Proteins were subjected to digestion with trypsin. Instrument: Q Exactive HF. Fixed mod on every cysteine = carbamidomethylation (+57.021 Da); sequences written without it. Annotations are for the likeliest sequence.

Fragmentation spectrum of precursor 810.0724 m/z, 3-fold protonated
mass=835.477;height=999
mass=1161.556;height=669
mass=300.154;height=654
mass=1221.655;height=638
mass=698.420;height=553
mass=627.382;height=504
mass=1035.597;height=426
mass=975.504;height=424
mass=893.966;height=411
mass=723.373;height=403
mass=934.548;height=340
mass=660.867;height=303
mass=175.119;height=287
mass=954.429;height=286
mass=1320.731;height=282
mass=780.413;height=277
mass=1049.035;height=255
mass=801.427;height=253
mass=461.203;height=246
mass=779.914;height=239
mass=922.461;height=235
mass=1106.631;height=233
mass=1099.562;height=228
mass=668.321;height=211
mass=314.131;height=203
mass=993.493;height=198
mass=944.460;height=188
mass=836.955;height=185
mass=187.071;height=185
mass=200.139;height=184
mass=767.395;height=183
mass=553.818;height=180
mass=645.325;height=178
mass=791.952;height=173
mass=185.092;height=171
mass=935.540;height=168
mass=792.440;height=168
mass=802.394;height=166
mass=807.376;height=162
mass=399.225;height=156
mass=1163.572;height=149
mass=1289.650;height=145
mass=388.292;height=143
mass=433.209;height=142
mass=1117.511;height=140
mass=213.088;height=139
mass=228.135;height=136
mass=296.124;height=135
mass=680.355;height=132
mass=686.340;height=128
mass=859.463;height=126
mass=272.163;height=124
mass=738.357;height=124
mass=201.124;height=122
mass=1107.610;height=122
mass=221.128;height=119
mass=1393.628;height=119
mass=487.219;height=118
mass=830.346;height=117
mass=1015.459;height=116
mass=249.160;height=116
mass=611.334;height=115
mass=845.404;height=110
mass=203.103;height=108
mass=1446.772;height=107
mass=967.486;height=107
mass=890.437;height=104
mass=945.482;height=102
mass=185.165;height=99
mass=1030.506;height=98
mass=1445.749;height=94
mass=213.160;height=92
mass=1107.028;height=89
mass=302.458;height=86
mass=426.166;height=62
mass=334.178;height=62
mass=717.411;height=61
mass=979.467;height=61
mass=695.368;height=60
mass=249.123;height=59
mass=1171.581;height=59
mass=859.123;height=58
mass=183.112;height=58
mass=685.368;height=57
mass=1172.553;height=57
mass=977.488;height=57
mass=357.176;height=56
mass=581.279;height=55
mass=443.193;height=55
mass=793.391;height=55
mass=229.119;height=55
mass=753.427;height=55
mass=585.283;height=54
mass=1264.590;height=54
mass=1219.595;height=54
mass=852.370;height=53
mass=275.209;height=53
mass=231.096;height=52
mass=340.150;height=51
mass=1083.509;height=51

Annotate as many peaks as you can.
mz,ion
275.209,y2
388.292,y3
1161.556,y10
581.279,y10++
1289.650,y11
645.325,y11++
1445.749,y13
723.373,y13++
779.914,y14++
893.966,y16++
975.504,y17++
1049.035,y18++
1099.562,y19++
231.096,b2
686.340,y12-NH3++
213.088,b2-H2O
314.131,b3-H2O
461.203,b4-H2O
852.370,b7-H2O
203.103,a2
399.225,internal DLLG
426.166,internal FYD
780.413,y14++ 13C

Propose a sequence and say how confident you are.
ETTFYDLLGVKPGCSQEDLKK (99%)

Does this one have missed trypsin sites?
1, C-terminal to K20.

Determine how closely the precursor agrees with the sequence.
The calculated m/z equals 810.0737; accordingly, the error equals -1.6 ppm.

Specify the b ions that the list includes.
b2.